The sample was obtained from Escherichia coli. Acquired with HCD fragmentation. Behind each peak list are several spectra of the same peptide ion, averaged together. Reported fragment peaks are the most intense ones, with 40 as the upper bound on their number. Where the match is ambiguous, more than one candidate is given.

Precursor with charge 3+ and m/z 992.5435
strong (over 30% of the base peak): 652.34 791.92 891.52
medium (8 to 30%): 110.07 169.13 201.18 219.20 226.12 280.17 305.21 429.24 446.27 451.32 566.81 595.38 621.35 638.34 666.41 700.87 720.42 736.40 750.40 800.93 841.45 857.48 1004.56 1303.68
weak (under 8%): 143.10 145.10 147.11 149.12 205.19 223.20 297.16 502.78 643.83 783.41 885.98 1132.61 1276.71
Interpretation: (+304.21)-SQTVHFQGNPVTVANSIPQAGSK(+304.21)
Probability correct: 0.99
Formula: C116[13C]14H211N37[15N]2O40 | Monoisotopic mass: 2974.6086 Da | Intensity explained: 80% | Source protein: Thiol peroxidase (tpx, P0A862) | Protein positions: 2-24
Assigned peaks: 891.52 is y(6) | 652.34 is b(9)²⁺ | 791.92 is b(12)-H2O²⁺ | 1303.68 is b(9) | 700.87 is b(10)²⁺ | 666.41 is y(4) | 720.42 is b(4) | 857.48 is b(5) | 750.40 is b(11)²⁺ | 110.07 is imm(H) | 451.32 is y(1) | 429.24 is b(5)²⁺ | 226.12 is PQ internal | 595.38 is y(3) | 446.27 is y(6)²⁺ | 566.81 is b(7)²⁺ | 841.45 is b(13)-H2O²⁺ | 621.35 is b(3) | 305.21 is intact tag | 800.93 is b(12)²⁺ | 297.16 is PQA internal | 885.98 is b(14)²⁺ | 1132.61 is b(7) | 643.83 is b(9)-NH3²⁺ | 1276.71 is y(10) | 502.78 is b(6)²⁺